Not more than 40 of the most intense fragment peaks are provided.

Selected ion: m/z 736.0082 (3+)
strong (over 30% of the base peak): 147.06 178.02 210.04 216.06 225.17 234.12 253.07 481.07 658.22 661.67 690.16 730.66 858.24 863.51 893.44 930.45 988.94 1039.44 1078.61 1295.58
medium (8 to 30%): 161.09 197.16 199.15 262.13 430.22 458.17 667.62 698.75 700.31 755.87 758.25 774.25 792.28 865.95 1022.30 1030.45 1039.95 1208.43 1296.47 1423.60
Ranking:
#1 KTSQLTDHSE[Carbamidomethyl]ETNSDELSK | toss-up
#2 KTSQLTDHSEE[Carbamidomethyl]TNSDELSK | long shot
#3 KTSQLTDH[Carbamidomethyl]SEETNSDELSK | long shot
The doubt is over which residue is modified.
Annotated peaks under the best match: 147.06 y1 | 216.06 y2-H2O | 234.12 y2 | 458.17 y4-H2O | 658.22 b17³⁺ | 698.75 b12-H2O²⁺ | 755.87 b13-H2O²⁺ | 792.28 y7 | 865.95 b15²⁺ | 893.44 y8 | 930.45 b16²⁺ | 988.94 y17²⁺ | 1022.30 y9 | 1030.45 b18²⁺ or y18-H2O²⁺ | 1039.44 y18²⁺ | 1208.43 y10 | 1295.58 y11 | 1296.47 y11 iso1

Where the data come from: The peptides result from digestion with trypsin. Dissociation method: HCD. Fragment tolerance: 0.5 m/z.